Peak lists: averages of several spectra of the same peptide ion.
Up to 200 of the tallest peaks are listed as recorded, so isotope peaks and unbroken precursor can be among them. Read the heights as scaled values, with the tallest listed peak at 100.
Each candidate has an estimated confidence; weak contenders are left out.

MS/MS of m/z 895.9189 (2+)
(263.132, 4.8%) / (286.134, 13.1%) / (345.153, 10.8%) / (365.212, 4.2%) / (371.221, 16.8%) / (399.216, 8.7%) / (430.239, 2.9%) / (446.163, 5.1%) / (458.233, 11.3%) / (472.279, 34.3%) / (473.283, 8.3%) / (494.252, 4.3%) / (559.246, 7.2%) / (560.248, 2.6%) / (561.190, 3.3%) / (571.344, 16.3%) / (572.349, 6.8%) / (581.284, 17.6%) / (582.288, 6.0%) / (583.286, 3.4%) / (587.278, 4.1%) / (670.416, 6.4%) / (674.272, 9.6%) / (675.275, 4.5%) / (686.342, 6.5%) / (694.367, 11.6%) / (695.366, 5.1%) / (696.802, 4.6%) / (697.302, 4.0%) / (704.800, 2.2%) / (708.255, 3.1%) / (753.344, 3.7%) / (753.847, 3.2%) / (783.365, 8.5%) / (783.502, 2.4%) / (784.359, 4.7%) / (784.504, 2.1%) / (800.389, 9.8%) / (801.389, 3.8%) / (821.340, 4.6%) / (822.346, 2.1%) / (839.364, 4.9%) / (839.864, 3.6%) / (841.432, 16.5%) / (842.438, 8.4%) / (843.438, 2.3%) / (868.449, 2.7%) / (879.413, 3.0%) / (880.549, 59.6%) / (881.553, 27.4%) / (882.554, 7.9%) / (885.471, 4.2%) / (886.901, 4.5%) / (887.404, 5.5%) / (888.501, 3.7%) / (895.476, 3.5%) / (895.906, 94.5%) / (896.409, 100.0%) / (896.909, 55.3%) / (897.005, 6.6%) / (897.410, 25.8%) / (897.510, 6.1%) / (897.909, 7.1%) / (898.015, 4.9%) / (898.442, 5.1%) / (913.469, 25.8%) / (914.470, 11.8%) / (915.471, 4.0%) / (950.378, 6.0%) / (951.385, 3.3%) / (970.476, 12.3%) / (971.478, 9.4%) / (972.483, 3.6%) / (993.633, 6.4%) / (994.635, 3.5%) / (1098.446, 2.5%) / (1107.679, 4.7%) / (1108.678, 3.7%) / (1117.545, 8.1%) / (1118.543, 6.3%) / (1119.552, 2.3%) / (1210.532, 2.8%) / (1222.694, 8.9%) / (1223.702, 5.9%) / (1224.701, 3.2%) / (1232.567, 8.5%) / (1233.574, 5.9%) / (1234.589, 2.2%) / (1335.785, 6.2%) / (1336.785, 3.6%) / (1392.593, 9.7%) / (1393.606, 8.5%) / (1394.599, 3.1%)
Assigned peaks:
y3 +AFK 365.212
y4 +E 494.252
y5 +S 581.284
y6 +L 694.367
y7 +F 841.432
y8 +E 970.476
y9 +F 1117.545
y10 +D 1232.567
y11 +C[Carbamidomethyl] 1392.593
y11^2 696.802
y12^2 +I 753.344
y14^2 +GD 839.364
b3 +IGD 286.134
b4 +I 399.216
b5 +C[Carbamidomethyl] 559.246
b6 +D 674.272
b7 +F 821.340
b8 +E 950.378
b10 +FL 1210.532
a4 371.221
precursor-H2O^2 886.901
precursor-NH3^2 887.404
precursor^2 895.906
GDIC[Carbamidomethyl] internal 446.163
b5 isotope 560.248
y5 isotope 582.288
y5 2nd isotope 583.286
b6 isotope 675.275
y6 isotope 695.366
y11^2 isotope 697.302
y12^2 isotope 753.847
b7 isotope 822.346
y14^2 isotope 839.864
y7 isotope 842.438
y7 2nd isotope 843.438
precursor^2 isotope 896.409
precursor^2 2nd isotope 896.909
precursor^2 3rd isotope 897.410
b8 isotope 951.385
y8 isotope 971.478
y8 2nd isotope 972.483
y9 isotope 1118.543
y9 2nd isotope 1119.552
y10 isotope 1233.574
y10 2nd isotope 1234.589
y11 isotope 1393.606
y11 2nd isotope 1394.599
First choice: IGDIC[Carbamidomethyl]DFEFLSEAFK (almost certain, 99%)
PTMs: carbamidomethylation on C5
Elemental formula: C82H119N17O26S
Calculated mass: 1789.8233 Da
Matched intensity: 59%
Cleavages seen: 11 of 14
Stretches of unproven order: G2-D3, A13-K15

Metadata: The sample comes from Zea mays. Fragmentation = CID.